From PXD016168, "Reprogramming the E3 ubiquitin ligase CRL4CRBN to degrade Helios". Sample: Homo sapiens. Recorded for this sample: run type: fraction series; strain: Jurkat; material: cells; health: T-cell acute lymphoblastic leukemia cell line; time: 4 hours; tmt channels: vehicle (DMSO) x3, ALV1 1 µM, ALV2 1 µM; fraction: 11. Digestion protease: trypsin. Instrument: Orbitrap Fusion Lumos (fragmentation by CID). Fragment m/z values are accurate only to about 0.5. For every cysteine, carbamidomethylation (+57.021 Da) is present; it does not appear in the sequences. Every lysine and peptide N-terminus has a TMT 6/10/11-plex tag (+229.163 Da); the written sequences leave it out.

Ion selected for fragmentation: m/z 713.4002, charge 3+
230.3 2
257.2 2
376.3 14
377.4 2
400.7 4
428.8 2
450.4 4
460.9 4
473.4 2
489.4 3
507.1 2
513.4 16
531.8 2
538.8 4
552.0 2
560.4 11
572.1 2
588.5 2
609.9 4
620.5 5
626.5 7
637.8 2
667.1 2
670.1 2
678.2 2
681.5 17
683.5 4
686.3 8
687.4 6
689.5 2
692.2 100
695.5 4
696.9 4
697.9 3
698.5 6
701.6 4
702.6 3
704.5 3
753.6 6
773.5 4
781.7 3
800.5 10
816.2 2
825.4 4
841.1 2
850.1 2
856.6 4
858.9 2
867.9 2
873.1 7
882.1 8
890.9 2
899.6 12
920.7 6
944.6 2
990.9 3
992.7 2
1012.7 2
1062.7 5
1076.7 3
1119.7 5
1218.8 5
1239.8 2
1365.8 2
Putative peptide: QASGNIVYGVFM[+15.9949]LHK
Probability: 99%
Other candidates: none found
PTMs: oxidation on M12
Molecular formula: C92[13C]8H158N22[15N]2O25S
Theoretical neutral mass: 2137.1760 Da
Error: +1.3 ppm
Bonds covered: 9 of 14
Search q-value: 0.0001
Source protein: Gamma-interferon-inducible protein 16 (IFI16, Q16666)
Position in protein: 310-324
Taxon: Homo sapiens
Precursor neutral mass: 2137.179 Da
Residues the ladder does not order: Q1-I6
Identified fragments: 376.3 -> y1, 377.4 -> y1+i, 450.4 -> b7^2, 460.9 -> y5^2, 513.4 -> y2, 531.8 -> b8^2, 538.8 -> y7^2, 560.4 -> b9^2, 609.9 -> b10^2, 620.5 -> y8^2, 626.5 -> y3, 683.5 -> b11^2, 773.5 -> y4, 800.5 -> b6, 873.1 -> b14-H2O^2, 882.1 -> b14^2, 899.6 -> b7, 920.7 -> y5, 1062.7 -> b8, 1076.7 -> y7, 1119.7 -> b9, 1218.8 -> b10, 1239.8 -> y8, 1365.8 -> b11